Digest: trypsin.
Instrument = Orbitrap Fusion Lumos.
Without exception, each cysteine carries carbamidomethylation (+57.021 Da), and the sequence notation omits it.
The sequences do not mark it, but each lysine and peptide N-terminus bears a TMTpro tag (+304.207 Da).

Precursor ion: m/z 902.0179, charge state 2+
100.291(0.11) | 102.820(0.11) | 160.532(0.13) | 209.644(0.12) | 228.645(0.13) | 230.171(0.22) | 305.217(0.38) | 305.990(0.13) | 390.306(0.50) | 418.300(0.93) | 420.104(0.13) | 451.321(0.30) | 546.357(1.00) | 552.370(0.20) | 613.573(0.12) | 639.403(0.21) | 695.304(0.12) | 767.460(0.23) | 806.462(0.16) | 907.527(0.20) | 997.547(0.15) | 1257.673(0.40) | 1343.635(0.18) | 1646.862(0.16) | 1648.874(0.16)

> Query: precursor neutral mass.
From (m/z − 1.00728) × 2 we get 1802.021 Da.

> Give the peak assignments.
{"whole tag": 305.217, "a1": 390.306, "b1": 418.300, "y1": 451.321, "b2": 546.357, "y2": 552.370, "y3": 639.403, "y4": 767.460, "b5": 907.527, "y6": 997.547, "y8": 1257.673}

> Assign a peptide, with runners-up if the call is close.
IQPYTEQSTK
Posterior probability: 99%
Could also be: none